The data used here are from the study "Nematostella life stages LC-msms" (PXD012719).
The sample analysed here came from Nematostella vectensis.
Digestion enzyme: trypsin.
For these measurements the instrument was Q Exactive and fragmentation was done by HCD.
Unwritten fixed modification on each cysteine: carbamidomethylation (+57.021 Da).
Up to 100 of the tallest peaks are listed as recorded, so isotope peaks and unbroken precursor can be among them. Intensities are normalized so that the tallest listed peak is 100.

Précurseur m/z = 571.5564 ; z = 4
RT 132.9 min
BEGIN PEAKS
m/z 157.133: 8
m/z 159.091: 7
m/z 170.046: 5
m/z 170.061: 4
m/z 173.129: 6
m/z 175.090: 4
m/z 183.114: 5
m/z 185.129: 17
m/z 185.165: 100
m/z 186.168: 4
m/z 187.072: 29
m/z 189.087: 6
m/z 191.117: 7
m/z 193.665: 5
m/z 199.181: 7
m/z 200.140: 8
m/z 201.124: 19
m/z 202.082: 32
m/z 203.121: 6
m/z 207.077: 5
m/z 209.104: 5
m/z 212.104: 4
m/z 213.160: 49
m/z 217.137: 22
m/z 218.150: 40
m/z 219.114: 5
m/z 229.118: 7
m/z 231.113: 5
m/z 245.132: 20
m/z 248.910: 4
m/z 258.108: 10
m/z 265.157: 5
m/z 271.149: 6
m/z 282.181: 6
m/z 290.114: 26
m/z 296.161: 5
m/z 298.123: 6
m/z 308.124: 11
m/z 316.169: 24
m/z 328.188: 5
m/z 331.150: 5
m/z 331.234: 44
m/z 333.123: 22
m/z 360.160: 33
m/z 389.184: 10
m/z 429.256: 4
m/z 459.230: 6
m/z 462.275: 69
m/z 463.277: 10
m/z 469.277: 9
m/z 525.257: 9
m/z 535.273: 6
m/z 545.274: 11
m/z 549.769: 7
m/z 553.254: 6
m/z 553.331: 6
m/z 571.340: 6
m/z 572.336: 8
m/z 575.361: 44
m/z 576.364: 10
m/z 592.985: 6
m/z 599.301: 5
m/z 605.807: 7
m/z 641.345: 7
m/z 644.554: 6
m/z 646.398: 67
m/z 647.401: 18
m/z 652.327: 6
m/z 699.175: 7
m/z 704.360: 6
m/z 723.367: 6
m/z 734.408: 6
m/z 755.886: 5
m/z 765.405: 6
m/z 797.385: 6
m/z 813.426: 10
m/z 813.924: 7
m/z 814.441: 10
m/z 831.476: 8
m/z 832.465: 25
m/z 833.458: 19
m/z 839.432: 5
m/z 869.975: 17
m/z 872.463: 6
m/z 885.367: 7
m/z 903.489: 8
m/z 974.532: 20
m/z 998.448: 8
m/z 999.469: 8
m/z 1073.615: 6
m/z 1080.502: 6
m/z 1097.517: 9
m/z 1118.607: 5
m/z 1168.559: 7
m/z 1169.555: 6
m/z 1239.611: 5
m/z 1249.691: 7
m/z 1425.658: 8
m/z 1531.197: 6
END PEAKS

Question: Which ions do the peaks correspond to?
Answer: {"218.150": "y2 +AK", "331.234": "y3 +L", "462.275": "y4 +M", "575.361": "y5 +L", "646.398": "y6 +A", "832.465": "y8 +GE", "903.489": "y9 +A", "974.532": "y10 +A", "1073.615": "y11 +V", "813.426": "y16++", "869.975": "y17++ +L", "213.160": "b2 +VI", "545.274": "b5 +SNM", "1097.517": "b10", "605.807": "b11++ +L", "200.140": "y2-H2O", "201.124": "y2-NH3", "814.441": "y8-H2O", "282.181": "b3-H2O", "641.345": "b6-NH3", "1080.502": "b10-NH3", "185.165": "a2", "157.133": "int AL-CO", "185.129": "int AL", "187.072": "int GE", "202.082": "int SN", "209.104": "int AH", "217.137": "int ML-CO", "245.132": "int ML", "258.108": "int AGE", "316.169": "int ALM", "333.123": "int SNM", "429.256": "int ALML", "186.168": "a2 13C", "463.277": "y4 13C", "576.364": "y5 13C", "647.401": "y6 13C", "813.924": "y16++ 13C"}

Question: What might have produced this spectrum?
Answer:
- VISNMLCAAHLVAAGEALMLAK - 99%

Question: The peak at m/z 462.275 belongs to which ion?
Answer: For m/z 462.275, the assignment is y4: the last 4 residues (MLAK), charge 1+.

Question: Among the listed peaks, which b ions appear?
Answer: b2, b5, b10 and b11.

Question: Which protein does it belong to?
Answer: 3-hydroxyisobutyrate dehydrogenase (NEMVEDRAFT_v1g238019, A7RG59), residues 191 to 212.

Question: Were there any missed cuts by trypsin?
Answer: None present.